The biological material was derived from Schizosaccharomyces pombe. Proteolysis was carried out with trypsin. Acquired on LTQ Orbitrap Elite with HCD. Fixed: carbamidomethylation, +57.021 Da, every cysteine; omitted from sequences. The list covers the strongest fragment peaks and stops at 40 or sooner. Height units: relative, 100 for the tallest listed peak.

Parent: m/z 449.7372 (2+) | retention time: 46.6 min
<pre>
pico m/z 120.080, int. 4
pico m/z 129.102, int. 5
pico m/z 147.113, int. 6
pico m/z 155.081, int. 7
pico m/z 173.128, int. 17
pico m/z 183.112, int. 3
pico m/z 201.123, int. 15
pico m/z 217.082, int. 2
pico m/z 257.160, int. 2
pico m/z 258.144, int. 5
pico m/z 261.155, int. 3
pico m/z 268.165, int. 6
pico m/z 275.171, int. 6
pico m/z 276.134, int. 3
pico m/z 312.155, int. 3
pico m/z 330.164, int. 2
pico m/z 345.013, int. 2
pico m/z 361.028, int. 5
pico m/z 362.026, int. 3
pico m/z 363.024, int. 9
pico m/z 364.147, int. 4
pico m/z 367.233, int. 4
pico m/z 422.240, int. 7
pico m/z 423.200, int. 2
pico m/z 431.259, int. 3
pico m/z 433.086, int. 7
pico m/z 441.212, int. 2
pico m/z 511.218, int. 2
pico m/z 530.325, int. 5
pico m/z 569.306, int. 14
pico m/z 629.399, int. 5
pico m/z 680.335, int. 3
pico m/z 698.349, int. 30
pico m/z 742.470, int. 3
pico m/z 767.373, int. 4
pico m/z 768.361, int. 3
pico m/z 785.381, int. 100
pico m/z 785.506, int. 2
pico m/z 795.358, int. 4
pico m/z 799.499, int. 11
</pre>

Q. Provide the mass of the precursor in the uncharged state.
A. Multiplying (m/z − 1.00728) by 2 gives a neutral mass of 897.460 Da.

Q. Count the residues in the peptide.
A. 7 residues.

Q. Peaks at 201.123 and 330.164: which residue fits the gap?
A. The gap equals 129.041 and corresponds to glutamate (E), which has a residue mass of 129.043.

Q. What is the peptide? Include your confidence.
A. {"ISEFFQK": 0.99}

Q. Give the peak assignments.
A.
147.113,y(1)
275.171,y(2)
422.240,y(3)
569.306,y(4)
698.349,y(5)
785.381,y(6)
201.123,b(2)
330.164,b(3)
129.102,y(1)-H2O
257.160,y(2)-H2O
258.144,y(2)-NH3
680.335,y(5)-H2O
767.373,y(6)-H2O
768.361,y(6)-NH3
183.112,b(2)-H2O
312.155,b(3)-H2O
173.128,a(2)
217.082,internal SE
276.134,internal FQ
364.147,internal SEF
423.200,internal FFQ
511.218,internal SEFF
120.080,imm(F)

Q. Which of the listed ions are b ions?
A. b2 and b3.